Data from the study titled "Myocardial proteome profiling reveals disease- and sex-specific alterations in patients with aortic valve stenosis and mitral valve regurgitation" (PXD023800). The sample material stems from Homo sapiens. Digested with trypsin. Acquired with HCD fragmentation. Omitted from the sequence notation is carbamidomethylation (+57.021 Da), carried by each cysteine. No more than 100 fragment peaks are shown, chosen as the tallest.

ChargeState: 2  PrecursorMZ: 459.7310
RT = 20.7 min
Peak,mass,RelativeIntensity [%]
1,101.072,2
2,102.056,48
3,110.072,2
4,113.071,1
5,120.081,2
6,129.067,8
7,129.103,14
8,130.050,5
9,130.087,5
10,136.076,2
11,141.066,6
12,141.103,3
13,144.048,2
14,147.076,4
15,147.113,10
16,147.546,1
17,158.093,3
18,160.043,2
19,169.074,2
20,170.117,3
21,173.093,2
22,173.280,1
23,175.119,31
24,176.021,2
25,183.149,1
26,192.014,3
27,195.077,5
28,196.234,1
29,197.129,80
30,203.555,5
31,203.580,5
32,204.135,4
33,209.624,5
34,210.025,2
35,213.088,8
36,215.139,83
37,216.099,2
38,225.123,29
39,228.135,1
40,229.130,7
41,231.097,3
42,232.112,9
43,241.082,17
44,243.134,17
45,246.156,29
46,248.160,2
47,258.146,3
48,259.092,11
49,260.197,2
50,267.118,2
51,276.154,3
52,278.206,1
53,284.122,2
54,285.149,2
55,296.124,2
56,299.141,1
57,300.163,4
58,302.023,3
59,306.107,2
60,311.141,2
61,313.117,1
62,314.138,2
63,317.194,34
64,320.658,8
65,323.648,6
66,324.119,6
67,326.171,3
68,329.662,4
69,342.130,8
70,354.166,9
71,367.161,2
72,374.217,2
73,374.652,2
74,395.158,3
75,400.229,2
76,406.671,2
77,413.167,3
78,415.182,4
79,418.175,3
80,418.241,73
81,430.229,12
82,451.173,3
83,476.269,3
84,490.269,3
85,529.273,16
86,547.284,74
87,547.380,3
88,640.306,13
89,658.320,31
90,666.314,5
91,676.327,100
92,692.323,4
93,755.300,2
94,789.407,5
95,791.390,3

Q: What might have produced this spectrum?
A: ELEETAAR (99%)

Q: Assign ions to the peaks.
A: 102.06 [a1], 158.09 [y1-NH3], 173.09 [internal TA], 175.12 [y1], 209.62 [y4^2], 213.09 [internal ET-H2O], 215.14 [a2], 225.12 [b2-H2O], 229.13 [y2-NH3], 231.10 [internal ET], 241.08 [internal EE-H2O], 243.13 [b2], 246.16 [y2], 259.09 [internal EE], 317.19 [y3], 329.66 [y6-H2O^2], 354.17 [b3-H2O], 400.23 [y4-H2O], 418.24 [y4], 529.27 [y5-H2O], 547.28 [y5], 658.32 [y6-H2O], 676.33 [y6], 789.41 [y7]

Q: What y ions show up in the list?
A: y1, y2, y3, y4, y5, y6 and y7.

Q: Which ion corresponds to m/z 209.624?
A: At m/z 209.624 the ion is y4^2, which denotes the last 4 residues (TAAR), charge 2+.

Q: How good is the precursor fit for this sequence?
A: Expected m/z 459.7300; deviation +2.2 ppm.